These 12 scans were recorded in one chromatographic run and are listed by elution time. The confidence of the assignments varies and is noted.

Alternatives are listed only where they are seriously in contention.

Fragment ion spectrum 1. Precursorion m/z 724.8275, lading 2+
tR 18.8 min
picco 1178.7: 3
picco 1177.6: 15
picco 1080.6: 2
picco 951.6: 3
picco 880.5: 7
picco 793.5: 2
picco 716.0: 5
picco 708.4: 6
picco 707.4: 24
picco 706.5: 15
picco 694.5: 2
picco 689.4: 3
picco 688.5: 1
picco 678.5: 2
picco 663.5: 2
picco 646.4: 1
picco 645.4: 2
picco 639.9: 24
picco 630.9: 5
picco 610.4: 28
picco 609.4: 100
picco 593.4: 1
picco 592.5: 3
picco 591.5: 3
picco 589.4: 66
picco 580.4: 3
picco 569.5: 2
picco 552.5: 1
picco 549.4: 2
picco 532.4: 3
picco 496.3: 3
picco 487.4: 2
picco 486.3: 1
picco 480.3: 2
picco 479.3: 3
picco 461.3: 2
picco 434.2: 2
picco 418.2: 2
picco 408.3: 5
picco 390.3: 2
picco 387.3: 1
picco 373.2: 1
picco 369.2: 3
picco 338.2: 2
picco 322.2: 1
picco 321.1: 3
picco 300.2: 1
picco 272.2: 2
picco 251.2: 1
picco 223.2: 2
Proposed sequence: GITPEASDEDGTTR (prob. 99%)
Monoisotopic mass: 1447.6427 Da; Matched intensity: 38%; Cleavages seen: 7 of 13
Fragment matches:
369.2	b4
532.4	y5-NH3
549.4	y5
580.4	y11-H2O(2+)
589.4	y11(2+)
630.9	y12-H2O(2+)
639.9	y12(2+)
678.5	y6
716.0	precursor-H2O(2+)
880.5	y8
951.6	y9
1177.6	y11
1178.7	y11+i

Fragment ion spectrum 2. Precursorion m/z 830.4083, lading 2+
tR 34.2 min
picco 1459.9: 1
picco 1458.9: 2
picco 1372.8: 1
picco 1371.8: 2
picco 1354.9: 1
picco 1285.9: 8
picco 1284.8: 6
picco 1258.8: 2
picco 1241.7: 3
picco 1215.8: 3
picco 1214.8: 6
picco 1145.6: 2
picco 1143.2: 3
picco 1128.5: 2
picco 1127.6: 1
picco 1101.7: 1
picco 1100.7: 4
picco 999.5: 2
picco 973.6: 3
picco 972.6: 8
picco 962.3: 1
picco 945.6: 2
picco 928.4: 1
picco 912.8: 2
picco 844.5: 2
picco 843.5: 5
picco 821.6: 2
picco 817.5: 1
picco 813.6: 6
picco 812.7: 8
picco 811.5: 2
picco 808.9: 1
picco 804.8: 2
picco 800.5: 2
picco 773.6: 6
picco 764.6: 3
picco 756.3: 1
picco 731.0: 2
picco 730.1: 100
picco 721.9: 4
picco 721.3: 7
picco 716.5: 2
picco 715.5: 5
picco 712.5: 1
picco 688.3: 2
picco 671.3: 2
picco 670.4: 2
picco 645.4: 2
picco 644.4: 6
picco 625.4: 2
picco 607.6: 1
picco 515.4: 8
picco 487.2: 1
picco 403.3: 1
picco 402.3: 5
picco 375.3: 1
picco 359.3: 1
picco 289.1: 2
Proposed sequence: NSPFNQEQAELLNR (prob. 99%)
Monoisotopic mass: 1658.8012 Da; Matched intensity: 67%; Cleavages seen: 11 of 13
Fragment matches:
289.1	y2
402.3	y3
403.3	y3+i
515.4	y4
644.4	y5
645.4	y5+i
688.3	b6
715.5	y6
716.5	y6+i
730.1	y12(2+)
773.6	y13(2+)
821.6	precursor-H2O(2+)
843.5	y7
844.5	y7+i
972.6	y8
973.6	y8+i
1100.7	y9
1101.7	y9+i
1214.8	y10
1215.8	y10+i
1241.7	b11-NH3

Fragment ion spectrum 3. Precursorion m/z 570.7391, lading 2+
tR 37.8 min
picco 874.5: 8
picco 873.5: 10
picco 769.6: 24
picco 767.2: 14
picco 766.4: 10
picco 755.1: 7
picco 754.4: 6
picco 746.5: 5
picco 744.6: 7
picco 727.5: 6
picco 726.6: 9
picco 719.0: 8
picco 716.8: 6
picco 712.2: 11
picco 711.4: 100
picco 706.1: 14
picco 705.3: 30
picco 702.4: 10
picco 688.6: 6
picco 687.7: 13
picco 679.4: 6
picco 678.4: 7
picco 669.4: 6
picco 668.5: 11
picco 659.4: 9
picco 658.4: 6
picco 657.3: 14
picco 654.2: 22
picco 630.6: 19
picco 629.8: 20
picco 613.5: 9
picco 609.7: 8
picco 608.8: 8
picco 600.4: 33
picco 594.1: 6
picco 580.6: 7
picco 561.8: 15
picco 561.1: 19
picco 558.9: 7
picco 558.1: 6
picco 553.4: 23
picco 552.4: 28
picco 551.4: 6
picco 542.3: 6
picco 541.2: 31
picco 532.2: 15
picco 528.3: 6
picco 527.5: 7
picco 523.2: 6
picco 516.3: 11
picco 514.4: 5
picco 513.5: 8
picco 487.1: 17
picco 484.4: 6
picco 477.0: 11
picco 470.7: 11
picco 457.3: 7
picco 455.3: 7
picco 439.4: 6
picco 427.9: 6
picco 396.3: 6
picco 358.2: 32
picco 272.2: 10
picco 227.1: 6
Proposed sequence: NIC(cam)VIGSC(cam)SM (prob. 45%); or none of these (prob. 55%)
Fragment matches:
487.1	b4
523.2	y5-H2O
541.2	y5
542.3	y5+i
561.8	precursor-H2O(2+)
600.4	b5
654.2	y6
657.3	b6
658.4	b6+i

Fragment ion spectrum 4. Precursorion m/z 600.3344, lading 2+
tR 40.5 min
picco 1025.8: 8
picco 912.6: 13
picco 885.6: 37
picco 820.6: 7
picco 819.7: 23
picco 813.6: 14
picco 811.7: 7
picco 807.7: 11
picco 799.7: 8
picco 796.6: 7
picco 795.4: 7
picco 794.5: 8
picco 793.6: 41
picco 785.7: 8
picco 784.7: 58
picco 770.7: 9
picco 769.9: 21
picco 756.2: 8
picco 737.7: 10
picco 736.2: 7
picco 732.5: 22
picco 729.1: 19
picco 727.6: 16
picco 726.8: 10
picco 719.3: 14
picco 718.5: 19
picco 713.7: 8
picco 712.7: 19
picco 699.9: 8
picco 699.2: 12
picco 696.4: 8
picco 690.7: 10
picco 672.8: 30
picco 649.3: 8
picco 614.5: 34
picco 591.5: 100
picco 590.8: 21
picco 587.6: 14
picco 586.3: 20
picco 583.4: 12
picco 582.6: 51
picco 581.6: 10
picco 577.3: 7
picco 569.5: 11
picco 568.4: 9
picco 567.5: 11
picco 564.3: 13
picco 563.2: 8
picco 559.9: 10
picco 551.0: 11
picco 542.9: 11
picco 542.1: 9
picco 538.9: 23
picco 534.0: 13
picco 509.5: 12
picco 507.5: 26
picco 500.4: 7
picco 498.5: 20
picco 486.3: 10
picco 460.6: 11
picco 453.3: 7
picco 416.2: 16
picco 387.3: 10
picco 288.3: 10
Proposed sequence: DAQTGINIVLR (prob. 99%)
Monoisotopic mass: 1198.6670 Da; Matched intensity: 38%; Cleavages seen: 10 of 10
Fragment matches:
288.3	y2
387.3	y3
416.2	b4
500.4	y4
507.5	y9(2+)
542.9	y10(2+)
586.3	b6
591.5	precursor-H2O(2+)
614.5	y5
727.6	y6
784.7	y7
785.7	y7+i
796.6	b8-NH3
813.6	b8
885.6	y8
912.6	b9
1025.8	b10

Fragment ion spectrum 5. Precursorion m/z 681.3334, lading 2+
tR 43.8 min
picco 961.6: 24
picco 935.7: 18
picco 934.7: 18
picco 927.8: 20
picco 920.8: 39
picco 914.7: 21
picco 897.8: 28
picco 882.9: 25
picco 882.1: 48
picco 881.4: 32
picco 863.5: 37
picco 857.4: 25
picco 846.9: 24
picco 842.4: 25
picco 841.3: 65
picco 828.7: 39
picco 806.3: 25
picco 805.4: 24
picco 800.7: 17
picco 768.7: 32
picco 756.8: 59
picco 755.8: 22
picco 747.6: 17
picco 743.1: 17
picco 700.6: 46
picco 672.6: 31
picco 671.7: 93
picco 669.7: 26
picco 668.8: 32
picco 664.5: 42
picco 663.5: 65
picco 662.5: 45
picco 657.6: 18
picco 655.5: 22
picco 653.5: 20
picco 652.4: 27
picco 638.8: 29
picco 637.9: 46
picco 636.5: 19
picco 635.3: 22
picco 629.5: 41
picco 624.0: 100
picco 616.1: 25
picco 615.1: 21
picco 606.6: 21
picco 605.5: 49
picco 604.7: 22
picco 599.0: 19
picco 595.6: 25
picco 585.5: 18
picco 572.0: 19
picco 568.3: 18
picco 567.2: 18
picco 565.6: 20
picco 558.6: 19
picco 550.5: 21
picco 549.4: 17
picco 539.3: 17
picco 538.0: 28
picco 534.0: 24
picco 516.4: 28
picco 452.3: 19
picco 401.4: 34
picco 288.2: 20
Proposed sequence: DGDMDKAIDLLR (prob. 99%)
Monoisotopic mass: 1360.6657 Da; Matched intensity: 20%; Cleavages seen: 8 of 11
Fragment matches:
288.2	b3
401.4	y3
516.4	y4
538.0	y9(2+) or b10(2+)
595.6	y10(2+)
624.0	y11(2+)
629.5	y5
700.6	y6
828.7	y7
961.6	b9

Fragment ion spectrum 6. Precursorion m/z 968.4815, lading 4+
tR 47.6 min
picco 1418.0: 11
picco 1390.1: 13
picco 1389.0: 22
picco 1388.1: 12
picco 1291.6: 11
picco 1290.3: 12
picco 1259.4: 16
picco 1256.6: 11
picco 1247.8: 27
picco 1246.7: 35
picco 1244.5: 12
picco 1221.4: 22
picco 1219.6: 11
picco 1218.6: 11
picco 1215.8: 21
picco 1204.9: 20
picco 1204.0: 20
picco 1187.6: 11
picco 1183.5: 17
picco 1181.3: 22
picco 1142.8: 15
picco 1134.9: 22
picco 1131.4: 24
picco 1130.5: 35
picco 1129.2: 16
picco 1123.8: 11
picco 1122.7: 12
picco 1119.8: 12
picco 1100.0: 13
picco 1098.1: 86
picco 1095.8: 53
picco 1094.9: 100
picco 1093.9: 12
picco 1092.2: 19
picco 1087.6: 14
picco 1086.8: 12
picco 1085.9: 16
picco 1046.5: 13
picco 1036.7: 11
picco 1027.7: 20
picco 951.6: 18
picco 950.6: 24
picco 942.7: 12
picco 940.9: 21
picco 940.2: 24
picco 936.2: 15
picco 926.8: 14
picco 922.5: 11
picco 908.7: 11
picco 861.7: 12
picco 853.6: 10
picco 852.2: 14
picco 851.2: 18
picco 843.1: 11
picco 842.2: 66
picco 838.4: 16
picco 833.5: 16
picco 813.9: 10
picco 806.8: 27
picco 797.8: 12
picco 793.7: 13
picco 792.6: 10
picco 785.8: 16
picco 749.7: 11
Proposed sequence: IPLKQPDWDKDQFAPSVYDENHPIGEIYQDIAK at M+1 (prob. 35%); or IPLKQPDWDKDQFAPSVYDEN(deam)HPIGEIYQDIAK (prob. 30%); or none of these (prob. 35%)
Fragment matches (top candidate):
842.2	b14(2+)
1036.7	y9
1094.9	y19(2+)
1122.7	b19(2+)
1130.5	y20(2+)
1246.7	y11
1247.8	y11+i
1418.0	b24(2+)

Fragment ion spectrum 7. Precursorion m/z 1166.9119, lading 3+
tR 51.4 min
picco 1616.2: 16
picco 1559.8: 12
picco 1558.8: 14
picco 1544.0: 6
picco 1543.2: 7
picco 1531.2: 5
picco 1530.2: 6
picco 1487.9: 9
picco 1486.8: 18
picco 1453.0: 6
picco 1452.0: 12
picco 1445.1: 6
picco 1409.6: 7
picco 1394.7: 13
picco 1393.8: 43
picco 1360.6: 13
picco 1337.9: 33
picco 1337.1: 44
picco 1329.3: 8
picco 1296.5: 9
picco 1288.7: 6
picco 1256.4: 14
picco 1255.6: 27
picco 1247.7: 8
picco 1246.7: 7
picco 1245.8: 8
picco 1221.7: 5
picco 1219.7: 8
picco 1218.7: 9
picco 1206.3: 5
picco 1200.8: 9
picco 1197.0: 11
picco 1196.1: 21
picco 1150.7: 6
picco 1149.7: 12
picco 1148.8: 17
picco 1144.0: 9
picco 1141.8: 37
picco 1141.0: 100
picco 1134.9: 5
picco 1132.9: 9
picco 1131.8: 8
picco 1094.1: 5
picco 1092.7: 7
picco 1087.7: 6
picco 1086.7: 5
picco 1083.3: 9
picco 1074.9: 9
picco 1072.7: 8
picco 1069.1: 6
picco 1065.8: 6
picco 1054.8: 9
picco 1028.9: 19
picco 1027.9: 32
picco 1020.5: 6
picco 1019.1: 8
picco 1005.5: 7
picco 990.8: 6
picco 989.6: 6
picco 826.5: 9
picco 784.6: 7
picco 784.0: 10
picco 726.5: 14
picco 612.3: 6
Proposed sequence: GPIDGSWIYTQPEPYN(deam)IN(deam)GETVQVYKTGITR (prob. 80%); or none of these (prob. 20%)
Fragment matches:
726.5	y13(2+)
784.0	y14(2+)
826.5	b8
989.6	b9
1019.1	y18-H2O(2+)
1027.9	y18(2+)
1065.8	y9
1072.7	b10-H2O
1092.7	y19(2+)
1141.0	y20(2+)
1200.8	b11-H2O
1218.7	b11
1219.7	b11+i
1255.6	y22(2+)
1337.1	y23(2+)
1393.8	y24(2+)
1452.0	y13
1453.0	y13+i
1486.8	y25(2+)
1558.8	y27(2+)
1616.2	y28(2+)

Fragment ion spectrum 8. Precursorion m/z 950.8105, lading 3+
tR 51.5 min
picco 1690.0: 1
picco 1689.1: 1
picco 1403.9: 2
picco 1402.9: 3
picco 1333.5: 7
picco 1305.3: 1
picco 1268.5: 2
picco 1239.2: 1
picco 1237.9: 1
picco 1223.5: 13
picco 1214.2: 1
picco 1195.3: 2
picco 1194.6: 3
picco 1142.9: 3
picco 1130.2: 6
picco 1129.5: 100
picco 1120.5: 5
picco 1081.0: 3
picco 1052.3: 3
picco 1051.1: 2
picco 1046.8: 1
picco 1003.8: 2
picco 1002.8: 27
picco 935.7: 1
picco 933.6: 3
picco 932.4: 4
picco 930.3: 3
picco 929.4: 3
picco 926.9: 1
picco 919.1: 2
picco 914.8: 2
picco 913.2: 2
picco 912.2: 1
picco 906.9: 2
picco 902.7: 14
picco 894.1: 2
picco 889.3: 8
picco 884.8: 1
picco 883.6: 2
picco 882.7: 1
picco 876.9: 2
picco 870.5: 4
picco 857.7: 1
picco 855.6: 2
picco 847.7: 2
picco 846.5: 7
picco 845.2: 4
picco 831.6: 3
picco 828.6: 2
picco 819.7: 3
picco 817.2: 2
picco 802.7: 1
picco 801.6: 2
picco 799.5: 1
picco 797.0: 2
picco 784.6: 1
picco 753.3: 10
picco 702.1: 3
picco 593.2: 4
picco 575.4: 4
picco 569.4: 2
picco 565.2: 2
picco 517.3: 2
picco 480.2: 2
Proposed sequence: AIGYGMPGVTVN(deam)GNDPLEVYQ(deam)AVKEAR (prob. 45%); or AIGYGMPGVTVN(deam)GNDPLEVYQAVKEAR at M+1 (prob. 25%); or AIGYGMPGVTVN(deam)GN(deam)DPLEVYQAVKEAR (prob. 20%); or AIGYGMPGVTVNGN(deam)DPLEVYQAVKEAR at M+1 (prob. 10%)
Fragment matches (top candidate):
565.2	a6
575.4	b6-H2O
593.2	b6
753.3	y21(3+)
846.5	b9
870.5	y24(3+)
889.3	y25(3+)
902.7	y16(2+)
929.4	b10-H2O
1002.8	y18(2+)
1052.3	y19(2+)
1129.5	y21(2+)
1223.5	y23(2+)
1333.5	y25(2+)

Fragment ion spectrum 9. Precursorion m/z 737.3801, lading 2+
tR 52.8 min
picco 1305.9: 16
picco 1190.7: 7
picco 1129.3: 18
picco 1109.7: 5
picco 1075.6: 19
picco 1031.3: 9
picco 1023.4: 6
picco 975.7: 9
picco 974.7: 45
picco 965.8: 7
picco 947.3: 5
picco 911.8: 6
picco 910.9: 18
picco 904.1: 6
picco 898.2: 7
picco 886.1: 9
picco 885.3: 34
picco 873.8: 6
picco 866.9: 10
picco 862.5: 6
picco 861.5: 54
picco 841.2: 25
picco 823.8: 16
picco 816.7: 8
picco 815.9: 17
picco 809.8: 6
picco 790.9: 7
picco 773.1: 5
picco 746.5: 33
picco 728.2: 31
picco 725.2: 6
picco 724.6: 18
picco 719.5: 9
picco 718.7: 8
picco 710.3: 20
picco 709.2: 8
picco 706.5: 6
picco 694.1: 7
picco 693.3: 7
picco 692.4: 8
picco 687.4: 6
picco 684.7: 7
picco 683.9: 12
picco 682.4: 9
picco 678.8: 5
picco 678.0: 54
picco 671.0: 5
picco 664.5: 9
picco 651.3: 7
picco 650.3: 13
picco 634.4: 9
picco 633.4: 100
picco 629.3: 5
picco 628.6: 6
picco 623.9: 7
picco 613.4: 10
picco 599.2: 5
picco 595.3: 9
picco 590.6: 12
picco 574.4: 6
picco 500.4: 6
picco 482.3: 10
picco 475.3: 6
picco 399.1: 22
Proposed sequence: PADDTLDIPTFLR (prob. 99%)
Monoisotopic mass: 1472.7511 Da; Matched intensity: 45%; Cleavages seen: 7 of 12
Fragment matches:
399.1	b4
482.3	b5-H2O
500.4	b5
595.3	b6-H2O
613.4	b6
633.4	y5
634.4	y5+i
710.3	b7-H2O
746.5	y6
841.2	b8
861.5	y7
862.5	y7+i
974.7	y8
975.7	y8+i
1075.6	y9
1190.7	y10
1305.9	y11

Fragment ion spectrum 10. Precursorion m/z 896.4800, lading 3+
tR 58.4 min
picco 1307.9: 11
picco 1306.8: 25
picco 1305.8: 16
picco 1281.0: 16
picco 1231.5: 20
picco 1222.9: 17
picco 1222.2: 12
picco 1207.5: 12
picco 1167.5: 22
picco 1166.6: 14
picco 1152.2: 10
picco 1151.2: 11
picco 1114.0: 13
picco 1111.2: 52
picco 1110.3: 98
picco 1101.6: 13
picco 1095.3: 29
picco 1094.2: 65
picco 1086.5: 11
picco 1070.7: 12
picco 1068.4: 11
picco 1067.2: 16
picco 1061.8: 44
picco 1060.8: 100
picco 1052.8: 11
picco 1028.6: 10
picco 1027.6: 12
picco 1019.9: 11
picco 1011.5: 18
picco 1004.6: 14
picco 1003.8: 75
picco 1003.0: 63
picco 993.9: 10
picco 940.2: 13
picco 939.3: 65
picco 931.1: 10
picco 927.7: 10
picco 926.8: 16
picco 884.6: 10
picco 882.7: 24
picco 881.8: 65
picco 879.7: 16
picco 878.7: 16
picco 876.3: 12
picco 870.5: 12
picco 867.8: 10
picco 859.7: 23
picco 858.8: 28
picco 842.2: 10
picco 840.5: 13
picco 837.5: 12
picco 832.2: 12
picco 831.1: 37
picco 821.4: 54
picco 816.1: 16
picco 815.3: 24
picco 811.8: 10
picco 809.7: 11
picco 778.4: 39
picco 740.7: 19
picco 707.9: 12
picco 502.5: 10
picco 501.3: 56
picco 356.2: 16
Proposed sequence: ILEIVDKN(deam)TPMLEAFREADNVLR (prob. 95%)
Monoisotopic mass: 2686.4000 Da; Matched intensity: 50%; Cleavages seen: 10 of 22
Fragment matches:
356.2	b3
501.3	y4
502.5	y4+i
740.7	y19(3+) or b13-H2O(2+)
778.4	y20(3+)
821.4	y21(3+)
831.1	y14(2+)
858.8	b15(2+) or y22(3+)
881.8	y15(2+)
939.3	y16(2+)
1003.0	y17(2+)
1027.6	b9
1060.8	y18(2+)
1094.2	b19(2+)
1110.3	y19(2+)
1151.2	b20(2+)
1166.6	y20(2+)
1231.5	y21(2+)

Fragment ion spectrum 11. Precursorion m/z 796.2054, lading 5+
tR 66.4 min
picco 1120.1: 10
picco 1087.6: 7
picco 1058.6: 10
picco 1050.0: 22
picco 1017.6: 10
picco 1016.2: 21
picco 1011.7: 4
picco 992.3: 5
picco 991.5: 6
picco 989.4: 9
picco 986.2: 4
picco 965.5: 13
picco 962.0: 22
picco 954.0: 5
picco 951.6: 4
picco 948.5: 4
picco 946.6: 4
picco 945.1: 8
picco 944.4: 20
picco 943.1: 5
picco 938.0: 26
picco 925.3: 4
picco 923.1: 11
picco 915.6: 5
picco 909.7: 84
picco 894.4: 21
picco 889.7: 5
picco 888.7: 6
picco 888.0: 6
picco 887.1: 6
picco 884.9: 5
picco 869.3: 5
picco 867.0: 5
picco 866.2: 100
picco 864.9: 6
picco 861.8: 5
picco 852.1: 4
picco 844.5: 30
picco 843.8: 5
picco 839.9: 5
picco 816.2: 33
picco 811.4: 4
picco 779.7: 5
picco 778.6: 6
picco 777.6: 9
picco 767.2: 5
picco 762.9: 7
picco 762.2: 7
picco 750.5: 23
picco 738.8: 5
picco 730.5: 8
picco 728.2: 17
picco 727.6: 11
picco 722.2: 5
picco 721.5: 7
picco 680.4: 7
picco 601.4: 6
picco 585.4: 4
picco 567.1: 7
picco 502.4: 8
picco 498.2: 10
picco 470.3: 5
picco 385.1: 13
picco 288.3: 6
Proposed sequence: DQSGVISGSIDGNAEMLGGRAASDYALTENIPVPPKFAK at M+1 (prob. 50%); or NGNAPYAKDGTQINLHHLIQEEPGPMLEIPNSLHTK (prob. 5%); or DQSGVISGSIDGN(deam)AEMLGGRAASDYALTENIPVPPKFAK (prob. 5%); or none of these (prob. 40%)
Fragment matches (top candidate):
470.3	b5-NH3
727.6	y13(2+)
844.5	y15(2+)
944.4	b10
1087.6	b23(2+)

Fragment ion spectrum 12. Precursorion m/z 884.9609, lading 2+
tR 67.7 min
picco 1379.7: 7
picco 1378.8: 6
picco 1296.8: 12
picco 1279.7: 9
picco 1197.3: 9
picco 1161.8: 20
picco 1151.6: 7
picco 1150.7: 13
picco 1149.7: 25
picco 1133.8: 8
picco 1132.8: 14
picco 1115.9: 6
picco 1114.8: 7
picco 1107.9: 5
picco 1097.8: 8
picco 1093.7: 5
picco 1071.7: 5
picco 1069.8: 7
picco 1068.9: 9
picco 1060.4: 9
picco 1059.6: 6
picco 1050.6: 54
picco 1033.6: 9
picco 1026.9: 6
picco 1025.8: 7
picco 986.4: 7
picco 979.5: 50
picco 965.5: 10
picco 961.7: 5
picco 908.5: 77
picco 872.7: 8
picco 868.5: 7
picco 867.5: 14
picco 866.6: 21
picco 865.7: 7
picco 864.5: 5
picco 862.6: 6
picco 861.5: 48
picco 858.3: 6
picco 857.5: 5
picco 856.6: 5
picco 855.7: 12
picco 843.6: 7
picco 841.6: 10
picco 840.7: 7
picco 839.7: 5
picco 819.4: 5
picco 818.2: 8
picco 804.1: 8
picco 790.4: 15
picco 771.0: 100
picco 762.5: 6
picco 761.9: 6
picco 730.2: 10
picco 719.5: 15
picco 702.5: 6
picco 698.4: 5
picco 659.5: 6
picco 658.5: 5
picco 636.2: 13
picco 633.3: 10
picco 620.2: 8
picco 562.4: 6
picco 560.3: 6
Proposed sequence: DIPFFVAAPLSTFDTK (prob. 90%)
Monoisotopic mass: 1767.9083 Da; Matched intensity: 55%; Cleavages seen: 7 of 15
Fragment matches:
698.4	y6
719.5	b6
762.5	a7
771.0	y14(2+)
790.4	b7
843.6	b8-H2O
861.5	b8
862.6	b8+i
908.5	y8
979.5	y9
1033.6	y10-NH3
1050.6	y10
1071.7	b10
1149.7	y11
1150.7	y11+i
1279.7	y12-NH3
1296.8	y12
1378.8	a13

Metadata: Sample species: Bacillus subtilis subsp. subtilis str. 168. Experimental condition: strain: 168 trp+; material: cells (intracellular proteins); extract: Arg-C digest; method: LTQ Orbitrap Elite, CID. Frag. method: CID. MS2 resolution: low (0.5 m/z tolerance).